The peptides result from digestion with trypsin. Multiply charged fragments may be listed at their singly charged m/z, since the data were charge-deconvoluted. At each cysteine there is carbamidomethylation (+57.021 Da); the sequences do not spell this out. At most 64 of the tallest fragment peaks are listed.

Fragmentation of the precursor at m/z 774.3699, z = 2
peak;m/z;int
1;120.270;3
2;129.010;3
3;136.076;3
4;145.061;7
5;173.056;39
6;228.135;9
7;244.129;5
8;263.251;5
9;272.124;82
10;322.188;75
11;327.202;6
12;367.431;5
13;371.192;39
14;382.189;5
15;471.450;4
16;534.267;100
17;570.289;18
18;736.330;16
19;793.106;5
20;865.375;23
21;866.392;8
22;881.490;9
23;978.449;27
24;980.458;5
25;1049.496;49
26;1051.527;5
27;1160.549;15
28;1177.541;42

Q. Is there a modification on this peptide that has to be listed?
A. Yes, modified as follows: carbamylation on the N-terminus.

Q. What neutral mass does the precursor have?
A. Mass (neutral) 1546.725 Da, computed as (m/z − 1.00728) × 2.

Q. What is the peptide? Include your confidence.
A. (+43.01)-EVVQALESDPDFR
Match probability: 90%

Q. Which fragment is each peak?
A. 322.188 y2+, 534.267 y4+, 736.330 y6+, 865.375 y7+, 978.449 y8+, 1049.496 y9+, 1177.541 y10+, 173.056 b1+, 272.124 b2+, 371.192 b3+, 570.289 b5+, 145.061 a1+, 244.129 a2+, 228.135 internal VQ, 327.202 internal VVQ

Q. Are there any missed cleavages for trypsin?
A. The peptide contains none.

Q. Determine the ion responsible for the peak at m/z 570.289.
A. The peak at m/z 570.289 is b5+: the first 5 residues (EVVQA), charge 1+.

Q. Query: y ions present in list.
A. y2, y4, y6, y7, y8, y9 and y10.